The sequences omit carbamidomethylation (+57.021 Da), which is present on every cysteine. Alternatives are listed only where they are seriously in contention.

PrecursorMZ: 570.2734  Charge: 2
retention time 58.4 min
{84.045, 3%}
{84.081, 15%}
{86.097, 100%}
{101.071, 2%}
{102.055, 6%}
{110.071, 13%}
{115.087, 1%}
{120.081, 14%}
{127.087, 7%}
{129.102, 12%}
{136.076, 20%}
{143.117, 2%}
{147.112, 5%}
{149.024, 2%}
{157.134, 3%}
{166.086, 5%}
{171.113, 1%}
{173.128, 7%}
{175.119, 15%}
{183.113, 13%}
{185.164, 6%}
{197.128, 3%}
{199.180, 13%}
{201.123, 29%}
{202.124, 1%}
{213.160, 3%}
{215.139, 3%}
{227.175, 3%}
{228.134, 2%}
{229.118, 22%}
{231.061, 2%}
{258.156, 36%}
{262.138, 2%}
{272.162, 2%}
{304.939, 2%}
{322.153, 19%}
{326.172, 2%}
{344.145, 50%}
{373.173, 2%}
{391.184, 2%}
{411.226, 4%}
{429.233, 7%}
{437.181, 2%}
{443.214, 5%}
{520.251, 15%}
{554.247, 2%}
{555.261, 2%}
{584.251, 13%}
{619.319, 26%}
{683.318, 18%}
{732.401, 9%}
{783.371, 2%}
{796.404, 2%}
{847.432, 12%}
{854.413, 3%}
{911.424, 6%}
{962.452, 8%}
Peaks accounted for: y1 +R = 175.119; y2 +M(ox) = 322.153; y3 +D = 437.181; y4 +F = 584.251; y5 +V = 683.318; y6 +I = 796.404; y7 +D = 911.424; b2 +LD = 229.118; b3 +D = 344.145; y2-CH4SO = 258.156; y4-CH4SO = 520.251; y5-CH4SO = 619.319; y6-CH4SO = 732.401; y7-CH4SO = 847.432; y8-CH4SO = 962.452; a2 = 201.123; int(IV-CO) = 185.164; int(IV) = 213.160; int(DD) = 231.061; int(DDIV) = 443.214; immonium L/I = 86.097; immonium F = 120.081; a2 13C = 202.124
ID: LDDIVFDM(ox)R
Estimated confidence: 0.99
Alternative assignments: n/a
PTMs: oxidation on M8
Monoisotopic mass: 1138.5329 Da
Matched intensity: 71%
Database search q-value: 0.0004
Taxon: Dreissena polymorpha

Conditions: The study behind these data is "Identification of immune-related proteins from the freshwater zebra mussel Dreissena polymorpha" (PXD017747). Sample species: Dreissena polymorpha. Digested with trypsin. The instrument in this experiment was Q Exactive HF.